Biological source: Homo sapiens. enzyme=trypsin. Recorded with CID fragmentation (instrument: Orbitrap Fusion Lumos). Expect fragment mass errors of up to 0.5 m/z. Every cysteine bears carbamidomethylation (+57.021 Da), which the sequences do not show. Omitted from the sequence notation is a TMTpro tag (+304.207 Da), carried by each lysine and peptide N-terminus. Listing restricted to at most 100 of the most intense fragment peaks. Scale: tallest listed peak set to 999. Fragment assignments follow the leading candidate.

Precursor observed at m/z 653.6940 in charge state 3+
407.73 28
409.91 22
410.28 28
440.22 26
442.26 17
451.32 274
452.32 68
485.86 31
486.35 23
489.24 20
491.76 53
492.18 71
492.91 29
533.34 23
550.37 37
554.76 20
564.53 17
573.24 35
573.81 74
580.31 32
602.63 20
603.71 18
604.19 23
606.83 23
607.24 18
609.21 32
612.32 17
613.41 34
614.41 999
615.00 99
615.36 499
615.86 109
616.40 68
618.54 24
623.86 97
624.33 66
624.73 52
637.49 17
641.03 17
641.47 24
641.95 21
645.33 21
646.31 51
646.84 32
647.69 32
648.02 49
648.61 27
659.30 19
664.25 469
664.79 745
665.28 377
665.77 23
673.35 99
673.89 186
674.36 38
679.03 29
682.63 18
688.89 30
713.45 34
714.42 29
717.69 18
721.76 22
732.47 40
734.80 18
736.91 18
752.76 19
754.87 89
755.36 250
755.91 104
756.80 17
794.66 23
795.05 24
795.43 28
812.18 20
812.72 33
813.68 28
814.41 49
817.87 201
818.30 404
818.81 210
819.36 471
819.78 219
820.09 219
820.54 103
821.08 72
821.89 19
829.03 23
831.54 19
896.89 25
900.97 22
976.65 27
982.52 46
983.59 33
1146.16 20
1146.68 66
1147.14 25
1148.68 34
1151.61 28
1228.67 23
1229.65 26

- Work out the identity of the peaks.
  y1 451.32; y2 614.41; y3 713.45; y4 814.41; b2 533.34; b5 819.36; b6 982.52; b8(2+) 623.86; b9(2+) 673.35; b10(2+) 755.36; b8-18(2+) 615.00; b9-18(2+) 664.25; y1 isotope 452.32; b6 isotope 983.59

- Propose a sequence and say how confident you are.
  {"DISQAYYTVYK": "almost certain"}

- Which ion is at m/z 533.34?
  Assignment for m/z 533.34: b2, i.e. the first 2 residues (DI), charge 1+.

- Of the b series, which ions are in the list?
  b2, b5, b6, b8, b9 and b10.

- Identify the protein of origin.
  Annexin A3 (ANXA3, P12429), residues 127 to 137.

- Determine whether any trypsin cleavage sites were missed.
  Zero.